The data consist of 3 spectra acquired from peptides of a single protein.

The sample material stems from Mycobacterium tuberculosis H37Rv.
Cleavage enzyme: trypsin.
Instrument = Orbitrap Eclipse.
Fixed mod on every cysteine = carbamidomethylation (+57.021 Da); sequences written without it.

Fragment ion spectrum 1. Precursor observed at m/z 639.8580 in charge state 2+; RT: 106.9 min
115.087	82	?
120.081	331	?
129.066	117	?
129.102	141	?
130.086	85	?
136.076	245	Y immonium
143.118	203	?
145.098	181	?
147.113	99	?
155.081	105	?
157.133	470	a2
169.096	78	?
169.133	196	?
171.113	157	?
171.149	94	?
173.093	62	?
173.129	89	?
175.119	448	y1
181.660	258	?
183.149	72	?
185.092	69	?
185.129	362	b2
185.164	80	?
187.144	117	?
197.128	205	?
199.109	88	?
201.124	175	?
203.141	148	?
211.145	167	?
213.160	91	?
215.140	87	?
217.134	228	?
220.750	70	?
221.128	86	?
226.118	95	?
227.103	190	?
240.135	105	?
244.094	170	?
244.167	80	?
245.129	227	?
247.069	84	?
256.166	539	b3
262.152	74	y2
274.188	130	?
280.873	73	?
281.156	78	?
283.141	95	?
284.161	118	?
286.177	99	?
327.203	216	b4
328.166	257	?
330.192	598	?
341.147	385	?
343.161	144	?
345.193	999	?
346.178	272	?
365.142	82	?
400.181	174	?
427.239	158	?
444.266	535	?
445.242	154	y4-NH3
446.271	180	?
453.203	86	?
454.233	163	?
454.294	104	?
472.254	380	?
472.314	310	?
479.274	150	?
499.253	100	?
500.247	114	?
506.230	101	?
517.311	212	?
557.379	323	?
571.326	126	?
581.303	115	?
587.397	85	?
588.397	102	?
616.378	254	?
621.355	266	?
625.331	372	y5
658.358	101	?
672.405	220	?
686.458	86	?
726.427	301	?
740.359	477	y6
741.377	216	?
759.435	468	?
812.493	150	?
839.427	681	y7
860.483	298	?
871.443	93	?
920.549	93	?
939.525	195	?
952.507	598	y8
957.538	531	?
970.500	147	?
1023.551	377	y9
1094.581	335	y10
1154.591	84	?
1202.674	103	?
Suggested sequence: ALAALVDYTVSR
Confidence: 99%
Likely also present: TAPFTVVGADPTSDIAVVR (3+), giving b2 173.093, y2 274.188, y5 557.379, y6 672.405, y7 759.435, y8 860.483, y9 957.538

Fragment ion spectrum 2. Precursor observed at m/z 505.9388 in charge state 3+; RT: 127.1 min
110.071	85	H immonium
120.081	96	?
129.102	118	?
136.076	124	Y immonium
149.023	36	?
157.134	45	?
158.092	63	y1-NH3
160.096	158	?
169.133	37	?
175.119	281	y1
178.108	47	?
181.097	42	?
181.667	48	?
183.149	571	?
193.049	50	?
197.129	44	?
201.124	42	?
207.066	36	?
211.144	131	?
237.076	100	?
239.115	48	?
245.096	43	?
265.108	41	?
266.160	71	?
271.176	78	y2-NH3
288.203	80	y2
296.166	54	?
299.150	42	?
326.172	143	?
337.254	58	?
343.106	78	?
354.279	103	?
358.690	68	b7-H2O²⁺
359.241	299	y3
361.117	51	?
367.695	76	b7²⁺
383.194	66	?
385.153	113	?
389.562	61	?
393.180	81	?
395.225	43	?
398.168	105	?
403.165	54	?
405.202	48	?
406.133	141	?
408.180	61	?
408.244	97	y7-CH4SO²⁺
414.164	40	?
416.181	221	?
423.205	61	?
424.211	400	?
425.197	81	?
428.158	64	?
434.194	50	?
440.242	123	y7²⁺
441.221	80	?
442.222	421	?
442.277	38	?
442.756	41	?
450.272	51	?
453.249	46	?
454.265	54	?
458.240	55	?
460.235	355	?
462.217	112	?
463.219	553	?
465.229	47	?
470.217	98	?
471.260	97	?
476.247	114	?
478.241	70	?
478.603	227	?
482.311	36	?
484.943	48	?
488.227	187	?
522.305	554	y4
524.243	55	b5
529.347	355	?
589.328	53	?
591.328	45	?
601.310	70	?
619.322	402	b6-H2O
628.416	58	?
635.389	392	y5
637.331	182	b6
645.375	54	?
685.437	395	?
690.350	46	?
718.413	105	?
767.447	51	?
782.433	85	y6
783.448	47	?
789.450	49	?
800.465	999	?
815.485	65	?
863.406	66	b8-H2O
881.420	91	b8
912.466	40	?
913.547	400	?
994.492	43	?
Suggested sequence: EGVHTLPM(+15.99)LYALR
Confidence: 99%

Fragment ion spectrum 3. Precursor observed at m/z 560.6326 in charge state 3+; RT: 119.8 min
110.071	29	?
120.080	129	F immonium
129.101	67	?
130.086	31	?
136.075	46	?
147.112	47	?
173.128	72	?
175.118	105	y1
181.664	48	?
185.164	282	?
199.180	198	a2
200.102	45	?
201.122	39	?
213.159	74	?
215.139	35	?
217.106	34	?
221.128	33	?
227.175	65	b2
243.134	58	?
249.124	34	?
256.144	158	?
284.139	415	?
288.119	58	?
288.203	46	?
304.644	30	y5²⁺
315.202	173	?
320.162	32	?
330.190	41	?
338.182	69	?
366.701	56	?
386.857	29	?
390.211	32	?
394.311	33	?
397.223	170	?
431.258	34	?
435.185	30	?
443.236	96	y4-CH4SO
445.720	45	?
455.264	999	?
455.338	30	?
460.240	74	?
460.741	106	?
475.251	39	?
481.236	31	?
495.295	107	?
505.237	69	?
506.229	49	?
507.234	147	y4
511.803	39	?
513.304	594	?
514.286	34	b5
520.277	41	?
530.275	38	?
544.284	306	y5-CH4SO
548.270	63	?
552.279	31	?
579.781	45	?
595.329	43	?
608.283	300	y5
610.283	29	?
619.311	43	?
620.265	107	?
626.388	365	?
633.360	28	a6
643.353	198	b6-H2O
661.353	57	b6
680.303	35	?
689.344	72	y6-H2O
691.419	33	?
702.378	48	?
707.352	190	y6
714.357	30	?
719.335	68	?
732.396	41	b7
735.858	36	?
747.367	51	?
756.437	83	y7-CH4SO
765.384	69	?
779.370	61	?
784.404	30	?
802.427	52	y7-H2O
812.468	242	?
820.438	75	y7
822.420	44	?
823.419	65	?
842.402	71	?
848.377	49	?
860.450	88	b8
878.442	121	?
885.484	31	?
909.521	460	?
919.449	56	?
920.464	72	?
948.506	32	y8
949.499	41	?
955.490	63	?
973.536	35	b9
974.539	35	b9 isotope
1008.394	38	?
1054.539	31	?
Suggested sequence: IIADTFAQLVTGQM(+15.99)R
Confidence: 99%
Likely also present: VLPWIPTPAK (2+), giving y1 147.112, b2 213.159, y3 315.202, y5 513.304, y6 626.388, y7 812.468, y8 909.521

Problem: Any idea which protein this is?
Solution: Nonaprenyl diphosphate synthase (grcC1, O06428).

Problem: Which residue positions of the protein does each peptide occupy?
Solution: IIADTFAQLVTGQMR (146-160), EGVHTLPMLYALR (245-257), ALAALVDYTVSR (322-333).

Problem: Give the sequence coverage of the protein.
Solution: Coverage by residue: 40 of 335 (12%).